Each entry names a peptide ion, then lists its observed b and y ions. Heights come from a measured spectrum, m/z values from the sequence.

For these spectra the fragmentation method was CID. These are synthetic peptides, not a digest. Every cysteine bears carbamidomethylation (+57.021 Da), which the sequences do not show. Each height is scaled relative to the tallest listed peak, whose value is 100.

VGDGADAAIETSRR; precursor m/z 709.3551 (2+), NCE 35
272.124:1 b3
329.146:1 b4
331.220:1 y2
400.183:1 b5
416.735:1 y7++
418.252:1 y3
452.254:53 y8++
509.767:2 y9++
515.210:2 b6
519.300:5 y4
545.286:1 y10++
573.797:100 y11++
586.247:1 b7
622.299:2 b13++
631.310:12 y12++
648.342:2 y5
657.284:1 b8
659.821:1 y13++
761.426:1 y6
770.368:1 b9
832.464:1 y7
899.411:1 b10
903.501:5 y8
1000.458:1 b11
1018.528:1 y9
1087.490:1 b12
1089.565:1 y10
1146.586:1 y11
1243.591:4 b13
1261.613:2 y12
1318.635:1 y13

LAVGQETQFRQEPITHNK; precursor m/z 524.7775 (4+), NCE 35
167.092:1 y4+++
185.128:73 b2
199.611:1 y3++
237.138:1 y6+++
250.135:3 y4++
261.156:5 y2
280.152:2 y7+++
284.197:24 b3
306.677:1 y5++
322.838:1 y8+++
341.218:9 b4
355.203:41 y6++
398.215:6 y3
423.895:8 y10+++
466.581:7 y11+++
469.277:9 b5
499.262:50 y4
500.264:57 y12+++
543.278:36 y13+++
561.804:13 y9++
565.801:5 b10++
585.964:100 y14+++
598.320:9 b6
612.346:14 y5
612.651:14 b16+++
629.831:6 b11++
637.994:21 y16+++
694.352:61 b12++
699.367:33 b7
699.368:33 y11++
709.399:40 y6
742.878:23 b13++
749.892:39 y12++
799.420:3 b14++
814.413:65 y13++
827.426:3 b8
838.442:3 y7
849.944:2 b15++
878.442:13 y14++
906.953:39 y15++
918.474:1 b16++
956.487:1 y16++
966.500:3 y8
974.494:1 b9
975.495:1 b17++
1130.595:1 b10
1387.696:1 b12

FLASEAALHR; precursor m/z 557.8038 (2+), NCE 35
175.119:3 y1
261.160:13 b2
284.172:1 y5++
312.178:7 y2
332.197:4 b3
348.693:1 y6++
392.209:4 y7++
419.229:6 b4
425.262:9 y3
427.728:28 y8++
484.270:8 y9++
496.299:13 y4
548.271:100 b5
567.336:16 y5
619.309:2 b6
690.346:2 b7
696.379:10 y6
783.411:23 y7
803.430:2 b8
854.448:41 y8
940.489:6 b9
967.532:4 y9

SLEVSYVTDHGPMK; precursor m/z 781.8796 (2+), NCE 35
278.153:1 y2
330.166:21 b3
375.206:10 y3
393.184:1 y7++
429.234:12 b4
432.228:41 y4
442.718:1 y8++
516.266:7 b5
524.250:4 y9++
566.269:1 b10++
567.766:11 y10++
569.286:75 y5
617.300:30 y11++
643.307:13 b12++
679.330:15 b6
681.822:39 y12++
684.313:68 y6
738.364:4 y13++
785.361:6 y7
879.446:13 b8
884.429:70 y8
994.473:14 b9
1047.493:60 y9
1131.532:45 b10
1134.525:100 y10
1188.553:15 b11
1233.593:23 y11
1285.606:1 b12
1362.636:9 y12
1416.646:11 b13
1475.720:1 y13

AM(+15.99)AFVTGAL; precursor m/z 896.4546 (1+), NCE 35
260.160:1 y3
290.117:1 b3
361.208:1 y4
437.185:4 b4
460.277:4 y5
536.254:23 b5
607.345:4 y6
637.301:15 b6
678.382:5 y7
694.323:16 b7
765.360:100 b8
825.417:1 y8

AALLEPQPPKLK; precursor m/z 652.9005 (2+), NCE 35
256.166:10 b3
260.197:1 y2
369.250:6 b4
388.292:1 y3
404.258:6 y7++
468.779:1 y8++
485.345:2 y4
498.292:14 b5
523.306:1 b10++
525.321:6 y9++
579.848:1 b11++
582.397:41 y5
595.345:1 b6
617.382:3 y11++
710.456:1 y6
723.404:9 b7
807.509:100 y7
820.456:1 b8
917.509:1 b9
936.551:24 y8
1045.604:2 b10
1049.635:8 y9
1158.688:4 b11
1162.719:1 y10
1233.757:1 y11

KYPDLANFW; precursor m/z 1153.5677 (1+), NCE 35
352.166:1 y2
389.218:1 b3
466.208:11 y3
504.245:15 b4
537.246:2 y4
617.329:8 b5
650.330:5 y5
688.366:15 b6
765.357:1 y6
802.409:16 b7
862.409:99 y7
949.478:100 b8
1025.473:37 y8

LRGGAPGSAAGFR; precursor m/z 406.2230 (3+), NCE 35
175.119:1 y1
190.108:1 y3++
192.621:1 b4++
225.627:3 y4++
228.140:1 b5++
261.145:10 y5++
270.192:1 b2
276.666:10 b6++
304.661:11 y6++
305.177:11 b7++
322.187:6 y2
327.214:2 b3
333.172:1 y7++
348.693:25 b8++
379.209:85 y3
381.698:9 y8++
384.212:100 b9++
384.235:100 b4
417.217:1 y9++
419.730:99 b10++
448.241:12 b11++
450.246:79 y4
455.272:25 b5
474.238:1 y11++
521.283:13 y5
552.289:1 y12++
552.325:1 b6
608.315:2 y6
609.347:6 b7
665.337:2 y7
696.379:6 b8
762.389:1 y8
767.416:2 b9
895.474:1 b11